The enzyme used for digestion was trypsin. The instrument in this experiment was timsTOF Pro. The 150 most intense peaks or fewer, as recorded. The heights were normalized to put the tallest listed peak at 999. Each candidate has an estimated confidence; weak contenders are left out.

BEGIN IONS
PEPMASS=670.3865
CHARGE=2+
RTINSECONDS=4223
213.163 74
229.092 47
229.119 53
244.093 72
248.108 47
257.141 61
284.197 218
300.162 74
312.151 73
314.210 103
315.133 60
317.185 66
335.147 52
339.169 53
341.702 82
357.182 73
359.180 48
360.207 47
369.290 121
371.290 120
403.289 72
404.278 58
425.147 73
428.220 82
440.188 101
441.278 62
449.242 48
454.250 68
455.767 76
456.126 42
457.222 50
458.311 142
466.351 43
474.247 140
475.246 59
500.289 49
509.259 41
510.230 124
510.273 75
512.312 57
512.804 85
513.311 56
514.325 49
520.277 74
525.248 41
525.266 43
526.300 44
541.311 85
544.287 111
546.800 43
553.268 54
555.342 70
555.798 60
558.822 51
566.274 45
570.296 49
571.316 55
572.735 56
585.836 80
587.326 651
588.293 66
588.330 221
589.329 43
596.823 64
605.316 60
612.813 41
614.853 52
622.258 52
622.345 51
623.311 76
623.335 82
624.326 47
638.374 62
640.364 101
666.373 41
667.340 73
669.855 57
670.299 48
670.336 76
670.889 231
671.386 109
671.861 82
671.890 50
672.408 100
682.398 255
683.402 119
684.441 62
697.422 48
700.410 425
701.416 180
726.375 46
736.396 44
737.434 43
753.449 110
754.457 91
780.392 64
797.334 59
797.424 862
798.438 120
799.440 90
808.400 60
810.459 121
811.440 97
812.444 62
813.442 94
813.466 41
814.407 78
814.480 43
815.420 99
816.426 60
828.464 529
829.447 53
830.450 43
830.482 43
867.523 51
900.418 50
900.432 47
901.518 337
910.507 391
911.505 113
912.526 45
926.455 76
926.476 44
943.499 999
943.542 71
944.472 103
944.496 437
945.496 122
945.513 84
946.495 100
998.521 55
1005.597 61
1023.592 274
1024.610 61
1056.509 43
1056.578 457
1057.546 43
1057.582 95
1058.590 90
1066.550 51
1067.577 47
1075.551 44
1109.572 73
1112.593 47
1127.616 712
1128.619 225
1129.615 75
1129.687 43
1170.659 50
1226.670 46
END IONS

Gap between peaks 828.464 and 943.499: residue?
Observed difference: 115.035. Matching residue: aspartate (D). Residue mass: 115.027.

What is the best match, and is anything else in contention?
LVAIDQLLNNAR, 0.99

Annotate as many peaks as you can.
213.163 b2 | 229.092 internal NN | 229.119 internal ID | 244.093 internal DQ | 284.197 b3 | 457.222 y4-NH3 | 474.247 y4 | 475.246 y4 13C | 512.312 b5 | 520.277 y9-NH3(2+) | 555.798 y10-NH3(2+) | 570.296 y5-NH3 | 587.326 y5 | 588.330 y5 13C | 589.329 y5 13C2 | 622.345 b6-H2O | 623.335 b6-NH3 | 640.364 b6 | 700.410 y6 | 701.416 y6 13C | 753.449 b7 | 754.457 b7 13C | 811.440 y7-NH3 | 812.444 y7-NH3 13C | 828.464 y7 | 926.455 y8-NH3 | 943.499 y8 | 944.496 y8 13C | 945.496 y8 13C2 | 946.495 y8 13C3 | 1056.578 y9 | 1057.582 y9 13C | 1058.590 y9 13C2 | 1127.616 y10 | 1128.619 y10 13C | 1129.615 y10 13C2 | 1226.670 y11
Likely interfering peptide: GLFIIDSHGILR, charge 2, m/z 670.89; its peaks: 458.311 y4 | 682.398 y6 | 797.424 y7 | 910.507 y8 | 1023.592 y9 | 1170.659 y10